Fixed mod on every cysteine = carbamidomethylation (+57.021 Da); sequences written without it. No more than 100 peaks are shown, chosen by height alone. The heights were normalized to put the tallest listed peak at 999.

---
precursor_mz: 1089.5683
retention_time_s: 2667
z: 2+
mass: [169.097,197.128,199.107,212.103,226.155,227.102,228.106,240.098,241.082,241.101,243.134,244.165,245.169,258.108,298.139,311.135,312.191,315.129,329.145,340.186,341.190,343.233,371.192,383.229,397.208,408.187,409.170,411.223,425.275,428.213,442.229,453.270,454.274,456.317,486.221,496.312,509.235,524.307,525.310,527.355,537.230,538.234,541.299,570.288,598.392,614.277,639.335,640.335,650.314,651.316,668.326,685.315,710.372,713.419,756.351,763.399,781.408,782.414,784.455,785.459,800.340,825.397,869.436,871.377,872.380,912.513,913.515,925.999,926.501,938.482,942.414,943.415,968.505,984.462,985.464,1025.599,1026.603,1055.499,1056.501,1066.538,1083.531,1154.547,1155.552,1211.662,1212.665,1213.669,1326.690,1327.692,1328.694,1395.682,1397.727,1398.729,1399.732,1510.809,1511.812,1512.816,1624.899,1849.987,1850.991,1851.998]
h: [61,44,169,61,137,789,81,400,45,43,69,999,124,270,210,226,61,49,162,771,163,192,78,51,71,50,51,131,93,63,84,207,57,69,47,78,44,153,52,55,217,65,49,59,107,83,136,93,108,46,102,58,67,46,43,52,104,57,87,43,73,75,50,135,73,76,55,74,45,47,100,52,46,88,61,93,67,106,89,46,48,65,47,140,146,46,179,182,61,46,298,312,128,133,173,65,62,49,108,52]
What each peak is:
244.165: y2
343.233: y3
456.317: y4
527.355: y5
598.392: y6
713.419: y7
784.455: y8
912.513: y9
1025.599: y10
1211.662: y12
1326.690: y13
1850.991: y18
925.999: y18²⁺
226.155: y2-H2O
240.098: b2-NH3
311.135: b3-NH3
408.187: b4-NH3
258.108: int. ADA
315.129: int. QAD
329.145: int. ADAA
371.192: int. ELQ
428.213: int. GELQ
442.229: int. ELQA
241.101: b2-NH3 isotope
245.169: y2 isotope
785.459: y8 isotope
913.515: y9 isotope
926.501: y18²⁺ isotope
1026.603: y10 isotope
1212.665: y12 isotope
1213.669: y12 2nd isotope
1327.692: y13 isotope
1328.694: y13 2nd isotope
1851.998: y18 isotope
Ranking:
1) QQAPNLLSDGELQADAALVPK (confidence 90%)
Formula: C94H156N26O33
Monoisotopic mass: 2177.1328 Da
Matched intensity: 39%
Bonds covered: 12 of 20
From protein: Phosphate acetyltransferase (pta, F4LVK8)
Organism: Tepidanaerobacter acetatoxydans
Order not shown by the fragments: Q1-A3, P4-S8, G10-E11, P20-K21

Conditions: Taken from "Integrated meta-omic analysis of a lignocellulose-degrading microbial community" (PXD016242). Sample conditions: organism: SEM1b microbial consortium (Ruminiclostridium thermocellum, Coprothermobacter proteolyticus, Methanothermobacter thermautotrophicus and others); material: cells from culture; medium: spruce cellulose medium; time: 13 h. Proteins were proteolysed with trypsin. The instrument was Q Exactive, and the fragmentation method was HCD.